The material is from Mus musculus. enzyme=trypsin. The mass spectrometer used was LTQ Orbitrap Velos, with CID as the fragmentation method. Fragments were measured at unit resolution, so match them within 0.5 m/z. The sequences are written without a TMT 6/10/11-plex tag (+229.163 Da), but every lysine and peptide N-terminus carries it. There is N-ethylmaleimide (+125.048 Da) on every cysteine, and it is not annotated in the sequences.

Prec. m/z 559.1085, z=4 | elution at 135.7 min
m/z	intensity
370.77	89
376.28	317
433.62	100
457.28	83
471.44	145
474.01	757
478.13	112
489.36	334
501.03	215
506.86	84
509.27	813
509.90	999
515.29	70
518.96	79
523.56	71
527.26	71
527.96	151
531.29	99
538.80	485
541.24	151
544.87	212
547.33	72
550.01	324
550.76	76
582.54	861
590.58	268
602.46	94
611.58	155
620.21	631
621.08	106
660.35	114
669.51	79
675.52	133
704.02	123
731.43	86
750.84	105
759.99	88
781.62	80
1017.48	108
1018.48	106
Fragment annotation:
- b12++, 620.21
- y2, 489.36
- y1, 376.28
- y9++, 590.58
- b12-H2O++, 611.58
- b10++, 527.96
- y11++, 675.52
- y12++, 704.02
- y3, 602.46
- b15++, 759.99
- b10-H2O++, 518.96
- b5, 669.51
- b11-H2O++, 547.33
Peptide: VAVLGASGGIGQPLS[Dehydrated]LLLK, outside chance, 20%; VAVLGAS[Dehydrated]GGIGQPLSLLLK, outside chance, 10%
Too few site-determining ions to place the modification firmly.
Measured neutral mass: 2232.405 Da